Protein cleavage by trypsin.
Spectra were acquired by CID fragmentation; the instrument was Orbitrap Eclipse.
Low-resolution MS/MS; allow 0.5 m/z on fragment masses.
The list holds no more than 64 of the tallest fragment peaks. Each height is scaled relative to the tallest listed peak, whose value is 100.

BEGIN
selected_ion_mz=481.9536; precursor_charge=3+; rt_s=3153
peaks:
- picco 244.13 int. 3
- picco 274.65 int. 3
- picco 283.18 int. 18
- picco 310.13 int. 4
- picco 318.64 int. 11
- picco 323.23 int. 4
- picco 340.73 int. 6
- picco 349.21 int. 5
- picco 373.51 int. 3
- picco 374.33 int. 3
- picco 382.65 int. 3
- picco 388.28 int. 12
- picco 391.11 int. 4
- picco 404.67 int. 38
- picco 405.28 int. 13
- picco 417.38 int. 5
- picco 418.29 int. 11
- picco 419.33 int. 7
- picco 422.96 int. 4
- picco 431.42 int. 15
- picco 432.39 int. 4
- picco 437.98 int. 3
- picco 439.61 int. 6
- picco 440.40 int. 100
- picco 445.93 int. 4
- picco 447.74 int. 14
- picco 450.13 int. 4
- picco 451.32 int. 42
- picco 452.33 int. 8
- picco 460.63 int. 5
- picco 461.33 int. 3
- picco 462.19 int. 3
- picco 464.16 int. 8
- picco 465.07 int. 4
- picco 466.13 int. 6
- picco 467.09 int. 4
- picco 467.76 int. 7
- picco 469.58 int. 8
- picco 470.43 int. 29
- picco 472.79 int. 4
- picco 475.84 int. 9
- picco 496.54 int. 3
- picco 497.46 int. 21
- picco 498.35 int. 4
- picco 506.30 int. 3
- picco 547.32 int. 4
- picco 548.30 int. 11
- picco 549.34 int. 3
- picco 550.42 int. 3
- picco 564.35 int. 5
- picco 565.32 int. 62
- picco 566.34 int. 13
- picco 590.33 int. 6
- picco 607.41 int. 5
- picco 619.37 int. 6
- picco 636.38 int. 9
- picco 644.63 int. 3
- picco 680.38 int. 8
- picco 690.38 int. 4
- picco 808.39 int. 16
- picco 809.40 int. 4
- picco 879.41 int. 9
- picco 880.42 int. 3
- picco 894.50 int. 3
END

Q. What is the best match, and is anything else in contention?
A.
1. [TMTpro]-LFDQANK[TMTpro] [0.99]

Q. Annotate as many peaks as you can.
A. 451.32 (y1+), 636.38 (y3+), 318.64 (y3++), 382.65 (y4++), 418.29 (b1+), 680.38 (b3+), 808.39 (b4+), 404.67 (b4++), 497.46 (b6++), 548.30 (y2-NH3+), 619.37 (y3-NH3+), 283.18 (y2++ or b2++), 431.42 (b5-H2O++ or y5-H2O++), 440.40 (y5++ or b5++), 565.32 (y2+ or b2+), 879.41 (y5+ or b5+), 475.84 (p-H2O+++), 452.33 (y1+ 13C), 549.34 (y2-NH3+ 13C), 809.40 (b4+ 13C)

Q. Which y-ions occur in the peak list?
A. y1, y3 and y4.